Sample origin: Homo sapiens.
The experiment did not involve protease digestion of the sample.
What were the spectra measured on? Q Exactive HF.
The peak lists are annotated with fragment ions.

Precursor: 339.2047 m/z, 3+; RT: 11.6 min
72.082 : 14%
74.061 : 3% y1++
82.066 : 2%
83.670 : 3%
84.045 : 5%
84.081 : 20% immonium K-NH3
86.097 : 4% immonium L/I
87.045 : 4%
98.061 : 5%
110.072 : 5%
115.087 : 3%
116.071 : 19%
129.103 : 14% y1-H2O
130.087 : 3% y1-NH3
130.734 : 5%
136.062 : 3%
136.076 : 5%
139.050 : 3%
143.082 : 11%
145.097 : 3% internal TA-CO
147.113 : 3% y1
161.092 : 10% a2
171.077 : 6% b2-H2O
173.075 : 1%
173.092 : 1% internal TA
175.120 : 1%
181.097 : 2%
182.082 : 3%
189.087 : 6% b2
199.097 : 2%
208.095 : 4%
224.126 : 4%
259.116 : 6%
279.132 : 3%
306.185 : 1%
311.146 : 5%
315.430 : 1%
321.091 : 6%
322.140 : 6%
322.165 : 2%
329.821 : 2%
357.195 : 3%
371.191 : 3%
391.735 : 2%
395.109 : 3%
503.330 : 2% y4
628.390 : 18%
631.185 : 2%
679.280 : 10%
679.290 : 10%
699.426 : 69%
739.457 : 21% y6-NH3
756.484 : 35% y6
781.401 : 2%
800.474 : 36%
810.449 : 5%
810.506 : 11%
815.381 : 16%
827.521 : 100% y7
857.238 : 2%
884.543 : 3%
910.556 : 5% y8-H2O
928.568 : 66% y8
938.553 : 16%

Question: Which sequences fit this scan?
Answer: STAPRSLRK (prob. 0.99)

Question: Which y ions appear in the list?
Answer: y1, y4, y6, y7 and y8.